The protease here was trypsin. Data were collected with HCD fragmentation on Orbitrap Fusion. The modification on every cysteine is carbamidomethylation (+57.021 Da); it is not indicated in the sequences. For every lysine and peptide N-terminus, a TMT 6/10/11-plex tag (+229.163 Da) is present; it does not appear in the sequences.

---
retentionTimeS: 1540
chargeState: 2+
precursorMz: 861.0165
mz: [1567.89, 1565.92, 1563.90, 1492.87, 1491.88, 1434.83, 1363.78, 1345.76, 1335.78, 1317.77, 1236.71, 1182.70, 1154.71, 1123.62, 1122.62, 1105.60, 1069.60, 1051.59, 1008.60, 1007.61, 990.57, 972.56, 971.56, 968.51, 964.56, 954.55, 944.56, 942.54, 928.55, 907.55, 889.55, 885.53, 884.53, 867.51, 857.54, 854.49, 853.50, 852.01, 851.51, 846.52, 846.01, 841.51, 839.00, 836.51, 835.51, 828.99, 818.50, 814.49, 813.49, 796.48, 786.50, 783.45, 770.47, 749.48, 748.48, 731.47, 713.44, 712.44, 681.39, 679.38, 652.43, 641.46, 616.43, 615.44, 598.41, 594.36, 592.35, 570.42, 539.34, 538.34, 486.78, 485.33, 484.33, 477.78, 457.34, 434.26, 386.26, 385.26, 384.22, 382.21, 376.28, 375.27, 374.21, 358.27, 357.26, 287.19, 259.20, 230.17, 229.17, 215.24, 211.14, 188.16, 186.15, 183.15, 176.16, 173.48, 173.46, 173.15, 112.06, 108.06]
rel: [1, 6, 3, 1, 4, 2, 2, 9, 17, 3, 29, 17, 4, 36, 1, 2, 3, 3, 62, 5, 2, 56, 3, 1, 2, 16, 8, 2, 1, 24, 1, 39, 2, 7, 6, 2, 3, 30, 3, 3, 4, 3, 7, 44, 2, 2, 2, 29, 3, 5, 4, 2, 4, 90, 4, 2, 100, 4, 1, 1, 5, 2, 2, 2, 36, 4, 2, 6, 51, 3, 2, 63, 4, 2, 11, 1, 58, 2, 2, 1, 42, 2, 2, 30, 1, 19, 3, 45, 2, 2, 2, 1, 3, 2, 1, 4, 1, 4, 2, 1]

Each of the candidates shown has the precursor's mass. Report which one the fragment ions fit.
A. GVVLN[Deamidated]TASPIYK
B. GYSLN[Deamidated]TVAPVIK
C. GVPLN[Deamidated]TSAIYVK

Result: A, GVVLN[Deamidated]TASPIYK. b and y ions matched: 22 for A, 4 for B and 6 for C.

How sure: near certain, 99%
Identified fragments:
| m/z | ion |
|---|---|
| 376.28 | y1 |
| 539.34 | y2 |
| 652.43 | y3 |
| 749.48 | y4 |
| 836.51 | y5 |
| 907.55 | y6 |
| 1008.60 | y7 |
| 1123.62 | y8 |
| 1236.71 | y9 |
| 1335.78 | y10 |
| 1434.83 | y11 |
| 287.19 | b1 |
| 386.26 | b2 |
| 485.33 | b3 |
| 598.41 | b4 |
| 713.44 | b5 |
| 814.49 | b6 |
| 885.53 | b7 |
| 972.56 | b8 |
| 1069.60 | b9 |
| 1182.70 | b10 |
| 1345.76 | b11 |
| 731.47 | y4-H2O |
| 818.50 | y5-H2O |
| 1105.60 | y8-H2O |
| 1317.77 | y10-H2O |
| 796.48 | b6-H2O |
| 867.51 | b7-H2O |
| 954.55 | b8-H2O |
| 1051.59 | b9-H2O |
| 259.20 | a1 |
| 358.27 | a2 |
| 457.34 | a3 |
| 570.42 | a4 |
| 786.50 | a6 |
| 857.54 | a7 |
| 944.56 | a8 |
| 852.01 | precursor-H2O²⁺ |
| 183.15 | int. PI-CO |
| 211.14 | int. PI |
| 374.21 | int. PIY |
| 230.17 | cleaved tag |